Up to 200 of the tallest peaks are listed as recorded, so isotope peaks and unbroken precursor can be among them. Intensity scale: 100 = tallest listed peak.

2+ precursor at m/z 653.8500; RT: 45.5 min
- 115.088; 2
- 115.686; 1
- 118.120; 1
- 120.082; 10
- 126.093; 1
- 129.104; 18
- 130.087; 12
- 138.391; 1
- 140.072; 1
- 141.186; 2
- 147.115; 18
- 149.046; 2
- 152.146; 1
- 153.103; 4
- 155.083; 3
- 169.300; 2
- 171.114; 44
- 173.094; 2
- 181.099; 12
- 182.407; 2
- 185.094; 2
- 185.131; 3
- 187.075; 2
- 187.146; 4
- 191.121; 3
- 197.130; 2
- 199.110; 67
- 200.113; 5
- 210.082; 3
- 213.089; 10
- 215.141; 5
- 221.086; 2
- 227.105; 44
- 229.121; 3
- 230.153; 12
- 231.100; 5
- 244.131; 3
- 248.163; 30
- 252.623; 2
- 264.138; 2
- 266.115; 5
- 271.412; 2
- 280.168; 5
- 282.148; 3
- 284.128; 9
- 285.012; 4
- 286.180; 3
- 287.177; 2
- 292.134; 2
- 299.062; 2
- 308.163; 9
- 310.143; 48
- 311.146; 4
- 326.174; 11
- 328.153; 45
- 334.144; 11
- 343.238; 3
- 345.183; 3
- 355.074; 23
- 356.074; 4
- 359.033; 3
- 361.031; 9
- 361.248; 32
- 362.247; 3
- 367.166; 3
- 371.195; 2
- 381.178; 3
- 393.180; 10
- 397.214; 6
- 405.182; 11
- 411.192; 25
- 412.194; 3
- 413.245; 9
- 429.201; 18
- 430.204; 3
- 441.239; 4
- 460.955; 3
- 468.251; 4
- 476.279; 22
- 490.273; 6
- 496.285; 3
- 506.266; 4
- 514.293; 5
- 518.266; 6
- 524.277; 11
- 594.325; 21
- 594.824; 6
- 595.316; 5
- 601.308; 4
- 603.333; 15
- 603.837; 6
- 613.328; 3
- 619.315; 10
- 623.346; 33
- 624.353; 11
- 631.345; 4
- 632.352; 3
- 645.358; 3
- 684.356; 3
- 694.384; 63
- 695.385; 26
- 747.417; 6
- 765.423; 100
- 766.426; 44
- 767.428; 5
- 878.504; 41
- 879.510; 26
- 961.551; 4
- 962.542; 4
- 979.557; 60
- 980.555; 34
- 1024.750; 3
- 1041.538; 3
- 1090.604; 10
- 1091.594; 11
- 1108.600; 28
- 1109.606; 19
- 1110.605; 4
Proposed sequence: TPETLAAFDLTK
Confidence: secure
Not ruled out: none in contention
Elemental formula: C59H95N13O20
Precursor mass error: +2.9 ppm
Matched intensity: 81%
Protein's organism: Homo sapiens
Residues the ladder does not order: none
Fragment ions: 147.115 [y1]; 248.163 [y2]; 361.248 [y3]; 476.279 [y4]; 623.346 [y5]; 694.384 [y6]; 765.423 [y7]; 878.504 [y8]; 979.557 [y9]; 1108.600 [y10]; 603.333 [y11++]; 199.110 [b2]; 328.153 [b3]; 429.201 [b4]; 613.328 [b6]; 129.104 [y1-H2O]; 130.087 [y1-NH3]; 230.153 [y2-H2O]; 343.238 [y3-H2O]; 747.417 [y7-H2O]; 961.551 [y9-H2O]; 594.325 [y11-H2O++]; 181.099 [b2-H2O]; 310.143 [b3-H2O]; 411.192 [b4-H2O]; 524.277 [b5-H2O]; 595.316 [b6-H2O]; 1041.538 [b10-H2O]; 171.114 [a2]; 185.131 [internal LA]; 187.146 [internal TL-CO]; 197.130 [internal TL-H2O]; 213.089 [internal ET-H2O]; 215.141 [internal TL]; 227.105 [internal PE]; 229.121 [internal DL]; 231.100 [internal ET]; 286.180 [internal TLA]; 334.144 [internal AFD]; 405.182 [internal AAFD]; 441.239 [internal PETL]; 120.082 [imm F]; 200.113 [b2 iso1]; 311.146 [b3-H2O iso1]; 412.194 [b4-H2O iso1]; 430.204 [b4 iso1]; 594.824 [y11-H2O++ iso1]; 603.837 [y11++ iso1]; 624.353 [y5 iso1]; 695.385 [y6 iso1]; 766.426 [y7 iso1]; 767.428 [y7 iso2]; 879.510 [y8 iso1]; 980.555 [y9 iso1]; 1109.606 [y10 iso1]; 1110.605 [y10 iso2]

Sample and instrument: The material is from Homo sapiens. Fragmentation technique: HCD.